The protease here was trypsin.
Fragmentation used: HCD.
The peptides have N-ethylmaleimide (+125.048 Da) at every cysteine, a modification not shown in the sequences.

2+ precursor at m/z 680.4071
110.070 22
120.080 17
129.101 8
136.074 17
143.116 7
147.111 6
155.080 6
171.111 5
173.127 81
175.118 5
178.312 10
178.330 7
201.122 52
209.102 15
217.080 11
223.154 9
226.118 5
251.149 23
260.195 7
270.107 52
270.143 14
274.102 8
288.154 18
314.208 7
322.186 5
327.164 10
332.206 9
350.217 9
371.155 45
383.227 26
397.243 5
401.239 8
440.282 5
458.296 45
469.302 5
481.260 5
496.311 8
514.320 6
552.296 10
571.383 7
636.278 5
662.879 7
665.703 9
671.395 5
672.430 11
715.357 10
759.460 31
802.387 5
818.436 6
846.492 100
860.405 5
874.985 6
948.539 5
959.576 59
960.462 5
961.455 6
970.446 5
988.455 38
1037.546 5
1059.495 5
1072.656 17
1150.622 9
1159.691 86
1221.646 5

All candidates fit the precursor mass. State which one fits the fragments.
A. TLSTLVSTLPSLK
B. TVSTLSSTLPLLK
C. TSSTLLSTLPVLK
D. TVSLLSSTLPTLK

D

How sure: 0.99
Explained peaks: 846.492 (y8), 1159.691 (y11), 173.127 (a2), 959.576 (y9), 201.122 (b2), 458.296 (y4), 759.460 (y7), 383.227 (b4-H2O), 288.154 (b3), 1072.656 (y10), 270.143 (b3-H2O), 672.430 (y6), 401.239 (b4), 496.311 (b5-H2O), 129.101 (y1-H2O), 260.195 (y2), 571.383 (y5), 314.208 (internal SLL), 147.111 (y1), 514.320 (b5), 440.282 (y4-H2O), 671.395 (precursor-H2O++)